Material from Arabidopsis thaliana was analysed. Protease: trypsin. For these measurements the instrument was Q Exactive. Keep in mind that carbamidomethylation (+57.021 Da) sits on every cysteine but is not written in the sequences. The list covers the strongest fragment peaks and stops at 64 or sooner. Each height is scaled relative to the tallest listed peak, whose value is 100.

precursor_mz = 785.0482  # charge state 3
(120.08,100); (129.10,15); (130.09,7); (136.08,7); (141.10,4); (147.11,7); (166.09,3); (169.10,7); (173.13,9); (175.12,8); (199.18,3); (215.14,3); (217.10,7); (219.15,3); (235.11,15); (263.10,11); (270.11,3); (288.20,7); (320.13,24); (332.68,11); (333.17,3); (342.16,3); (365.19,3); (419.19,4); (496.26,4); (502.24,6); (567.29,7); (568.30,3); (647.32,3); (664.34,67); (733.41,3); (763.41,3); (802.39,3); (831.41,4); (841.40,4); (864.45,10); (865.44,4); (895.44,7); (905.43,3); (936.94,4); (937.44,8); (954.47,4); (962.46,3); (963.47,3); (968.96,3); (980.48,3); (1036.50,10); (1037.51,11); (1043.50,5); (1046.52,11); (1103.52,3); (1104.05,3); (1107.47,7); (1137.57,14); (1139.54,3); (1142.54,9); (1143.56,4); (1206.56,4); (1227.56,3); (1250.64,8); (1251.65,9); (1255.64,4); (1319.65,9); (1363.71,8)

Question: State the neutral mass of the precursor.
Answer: A neutral mass of 2352.123 Da follows from (m/z − 1.00728) × 3.

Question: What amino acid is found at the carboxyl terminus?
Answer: R (arginine).

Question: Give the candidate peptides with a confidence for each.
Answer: FDGGNSAGFHLLTGDTVPASFSR
Assignment confidence: near certain, 99%

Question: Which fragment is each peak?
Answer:
120.08	F immonium
141.10	int PA-CO
169.10	int PA
175.12	y1
215.14	int LT
235.11	a2
263.10	b2
320.13	b3
332.68	y6 2+
342.16	int GFH
496.26	y4
567.29	y5
647.32	y6-NH3
664.34	y6
763.41	y7
864.45	y8
962.46	y9-NH3
963.47	y9-NH3 iso1
980.48	y19-NH3 2+
1036.50	y10
1037.51	y10 iso1
1103.52	y22 2+
1137.57	y11
1250.64	y12

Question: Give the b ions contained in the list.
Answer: b2 and b3.